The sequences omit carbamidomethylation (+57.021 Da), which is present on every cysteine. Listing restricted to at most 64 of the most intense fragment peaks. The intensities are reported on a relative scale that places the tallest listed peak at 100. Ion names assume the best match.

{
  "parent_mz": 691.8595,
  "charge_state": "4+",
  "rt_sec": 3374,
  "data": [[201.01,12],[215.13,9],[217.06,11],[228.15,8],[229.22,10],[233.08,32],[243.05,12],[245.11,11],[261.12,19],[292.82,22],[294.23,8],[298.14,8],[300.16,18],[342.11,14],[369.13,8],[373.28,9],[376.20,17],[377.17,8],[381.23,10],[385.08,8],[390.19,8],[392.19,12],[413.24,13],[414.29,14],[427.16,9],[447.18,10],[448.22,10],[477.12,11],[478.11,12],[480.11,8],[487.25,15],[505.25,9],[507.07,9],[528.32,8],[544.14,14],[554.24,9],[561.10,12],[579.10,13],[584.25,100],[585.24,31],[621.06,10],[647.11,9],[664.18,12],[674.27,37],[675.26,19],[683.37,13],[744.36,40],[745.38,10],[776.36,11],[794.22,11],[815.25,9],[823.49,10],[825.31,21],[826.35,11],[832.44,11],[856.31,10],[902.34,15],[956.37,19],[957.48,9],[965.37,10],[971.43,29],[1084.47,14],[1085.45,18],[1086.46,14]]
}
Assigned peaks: 487.25 [y4] | 584.25 [y5] | 744.36 [y6] | 815.25 [y7] | 902.34 [y8] | 261.12 [b2] | 376.20 [b3] | 505.25 [b4] | 776.36 [b15^2+] | 832.44 [b16^2+] | 1084.47 [y10-NH3] | 233.08 [a2] | 585.24 [y5 isotope] | 745.38 [y6 isotope]
Likeliest peptide: LFDEPTVAGLAAHLDLAQSACPALQR
Est. probability: 0.90
Calculated monoisotopic mass: 2763.4014 Da | Mass error: +2.7 ppm | Intensity explained: 35% | Cleavages seen: 10 of 25 | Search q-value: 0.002 | Source protein: Dimodular nonribosomal peptide synthase (dhbF, P45745) | Neutral mass: 2763.409 Da

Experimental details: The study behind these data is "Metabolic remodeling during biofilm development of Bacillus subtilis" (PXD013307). Species: Bacillus subtilis subsp. subtilis NCIB 3610 = ATCC 6051 = DSM 10. Sample conditions: strain: NCIB 3610; material: pellicle biofilm cells; time: 28 h. Proteolytic enzyme: trypsin. Fragmentation mode: HCD. Fragment m/z values are accurate only to about 0.5.